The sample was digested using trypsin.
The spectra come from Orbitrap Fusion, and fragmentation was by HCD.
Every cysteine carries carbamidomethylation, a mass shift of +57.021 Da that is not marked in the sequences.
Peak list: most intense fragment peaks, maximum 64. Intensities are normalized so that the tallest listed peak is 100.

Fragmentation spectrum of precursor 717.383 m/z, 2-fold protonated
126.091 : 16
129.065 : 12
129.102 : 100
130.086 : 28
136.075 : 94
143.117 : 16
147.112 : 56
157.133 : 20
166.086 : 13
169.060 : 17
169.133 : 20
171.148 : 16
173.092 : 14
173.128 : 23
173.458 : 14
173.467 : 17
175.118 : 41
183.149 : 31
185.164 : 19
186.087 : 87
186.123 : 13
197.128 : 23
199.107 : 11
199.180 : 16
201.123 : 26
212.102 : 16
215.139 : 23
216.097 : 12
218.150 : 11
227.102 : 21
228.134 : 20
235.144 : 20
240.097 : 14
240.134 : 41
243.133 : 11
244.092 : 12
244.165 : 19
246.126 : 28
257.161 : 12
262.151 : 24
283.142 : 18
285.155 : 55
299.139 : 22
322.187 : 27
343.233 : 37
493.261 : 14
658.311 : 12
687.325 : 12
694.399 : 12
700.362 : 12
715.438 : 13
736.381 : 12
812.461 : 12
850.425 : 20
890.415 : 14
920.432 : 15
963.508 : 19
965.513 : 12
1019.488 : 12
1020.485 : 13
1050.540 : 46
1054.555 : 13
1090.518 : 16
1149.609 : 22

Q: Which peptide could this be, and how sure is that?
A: ANVVSINSGVSATSK [confident, 99%]

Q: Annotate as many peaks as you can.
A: 129.10 = y1-H2O | 130.09 = y1-NH3 | 147.11 = y1 | 169.06 = b2-NH3 | 186.09 = b2 | 257.16 = a3 | 285.16 = b3 | 493.26 = y5 | 736.38 = y8 | 850.43 = y9 | 963.51 = y10 | 1050.54 = y11 | 1149.61 = y12

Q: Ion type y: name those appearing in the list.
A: y1, y5, y8, y9, y10, y11 and y12.